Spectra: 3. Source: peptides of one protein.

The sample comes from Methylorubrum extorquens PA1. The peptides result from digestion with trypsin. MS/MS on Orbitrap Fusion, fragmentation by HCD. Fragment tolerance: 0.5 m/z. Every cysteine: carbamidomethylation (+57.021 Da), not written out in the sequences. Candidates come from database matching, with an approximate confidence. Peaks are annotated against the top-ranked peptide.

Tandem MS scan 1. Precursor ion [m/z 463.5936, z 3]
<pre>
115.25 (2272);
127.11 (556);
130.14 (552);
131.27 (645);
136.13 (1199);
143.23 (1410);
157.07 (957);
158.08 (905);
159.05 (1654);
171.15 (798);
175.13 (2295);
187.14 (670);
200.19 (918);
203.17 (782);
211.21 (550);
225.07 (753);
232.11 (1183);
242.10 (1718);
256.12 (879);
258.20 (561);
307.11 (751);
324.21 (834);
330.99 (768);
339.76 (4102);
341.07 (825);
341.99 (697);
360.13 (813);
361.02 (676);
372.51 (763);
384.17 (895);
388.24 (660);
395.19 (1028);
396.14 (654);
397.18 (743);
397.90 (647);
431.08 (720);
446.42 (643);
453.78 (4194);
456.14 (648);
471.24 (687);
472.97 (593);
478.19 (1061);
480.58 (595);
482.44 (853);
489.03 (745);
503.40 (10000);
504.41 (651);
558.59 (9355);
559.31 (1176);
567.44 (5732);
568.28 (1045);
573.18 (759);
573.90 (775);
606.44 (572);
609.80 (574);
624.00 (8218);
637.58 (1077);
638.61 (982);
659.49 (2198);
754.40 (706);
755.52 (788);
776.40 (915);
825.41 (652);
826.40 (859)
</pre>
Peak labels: 175.13 is y1 +R; 478.19 is y3 +FR; 339.76 is y5^2+ +EA; 397.18 is y6^2+ +D; 453.78 is y7^2+ +I; 503.40 is y8^2+ +V; 567.44 is y9^2+ +Q; 624.00 is y10^2+ +L; 659.49 is y11^2+ +A; 143.23 is b2 +AA; 256.12 is b3 +L; 384.17 is b4 +Q; 157.07 is y1-18; 776.40 is y6-17
Call: AALQVIDEAFRR [almost certain]

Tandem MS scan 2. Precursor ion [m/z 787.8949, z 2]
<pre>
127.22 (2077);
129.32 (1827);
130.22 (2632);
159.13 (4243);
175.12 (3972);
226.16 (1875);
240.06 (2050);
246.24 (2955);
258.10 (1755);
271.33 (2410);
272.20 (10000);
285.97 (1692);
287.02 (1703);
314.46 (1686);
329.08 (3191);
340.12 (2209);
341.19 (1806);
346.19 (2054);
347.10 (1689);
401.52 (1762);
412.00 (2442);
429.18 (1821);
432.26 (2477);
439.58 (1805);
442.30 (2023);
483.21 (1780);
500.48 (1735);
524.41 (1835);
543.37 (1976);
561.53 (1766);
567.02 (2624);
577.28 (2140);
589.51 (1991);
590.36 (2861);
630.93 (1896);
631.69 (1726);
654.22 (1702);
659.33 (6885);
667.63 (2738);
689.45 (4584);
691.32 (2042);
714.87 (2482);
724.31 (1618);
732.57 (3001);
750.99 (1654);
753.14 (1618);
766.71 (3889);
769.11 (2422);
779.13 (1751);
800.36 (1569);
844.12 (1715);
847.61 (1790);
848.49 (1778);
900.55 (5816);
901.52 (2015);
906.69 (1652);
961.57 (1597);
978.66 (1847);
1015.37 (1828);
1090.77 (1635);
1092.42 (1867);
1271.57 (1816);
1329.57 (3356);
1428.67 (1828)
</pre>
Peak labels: 246.24 is y2 +VK; 906.69 is y7; 1092.42 is y9 +DA; 630.93 is y11^2+ +PA; 659.33 is y12^2+ +G; 258.10 is b3 +AGE; 412.00 is b5 +GP; 483.21 is b6 +A; 543.37 is b11^2+; 1329.57 is b13 +DE; 1428.67 is b14 +V; 240.06 is b3-18; 287.02 is a4; 714.87 is b14^2+ or y13-18^2+; 779.13 is p-18^2+
Call: AGEGPADAFRLDEVK [almost certain]

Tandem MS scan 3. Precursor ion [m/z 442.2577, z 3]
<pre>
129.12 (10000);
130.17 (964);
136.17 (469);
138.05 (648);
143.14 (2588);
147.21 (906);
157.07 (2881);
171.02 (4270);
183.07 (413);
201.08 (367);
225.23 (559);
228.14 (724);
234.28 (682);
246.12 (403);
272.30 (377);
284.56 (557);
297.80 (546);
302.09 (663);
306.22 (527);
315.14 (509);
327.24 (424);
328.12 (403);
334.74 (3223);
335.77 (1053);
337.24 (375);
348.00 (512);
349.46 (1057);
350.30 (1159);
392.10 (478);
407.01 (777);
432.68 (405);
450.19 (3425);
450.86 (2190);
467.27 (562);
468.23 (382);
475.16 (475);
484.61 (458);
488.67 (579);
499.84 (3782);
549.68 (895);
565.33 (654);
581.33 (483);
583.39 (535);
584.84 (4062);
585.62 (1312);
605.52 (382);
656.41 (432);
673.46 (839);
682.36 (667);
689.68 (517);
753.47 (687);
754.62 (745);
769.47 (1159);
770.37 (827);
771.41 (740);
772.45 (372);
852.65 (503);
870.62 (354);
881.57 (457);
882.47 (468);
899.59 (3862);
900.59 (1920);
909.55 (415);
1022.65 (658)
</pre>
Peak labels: 147.21 is y1 +K; 673.46 is y6; 337.24 is y6^2+; 899.59 is y8 +PE; 450.19 is y8^2+; 499.84 is y9^2+ +V; 549.68 is y10^2+ +V; 584.84 is y11^2+ +A; 157.07 is b2 +GV; 228.14 is b3 +A; 327.24 is b4 +V; 656.41 is y6-17; 881.57 is y8-18; 129.12 is a2 or y1-18; 900.59 is y8 M+1
Call: GVAVVPERAEGIK [almost certain]

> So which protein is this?
Isoleucine--tRNA ligase (ileS, A0AAX3WNY5).

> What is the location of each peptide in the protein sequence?
AALQVIDEAFRR (803-814), AGEGPADAFRLDEVK (925-939), GVAVVPERAEGIK (940-952).

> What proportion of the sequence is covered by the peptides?
The coverage comes to 40 of 991 residues, or 4%.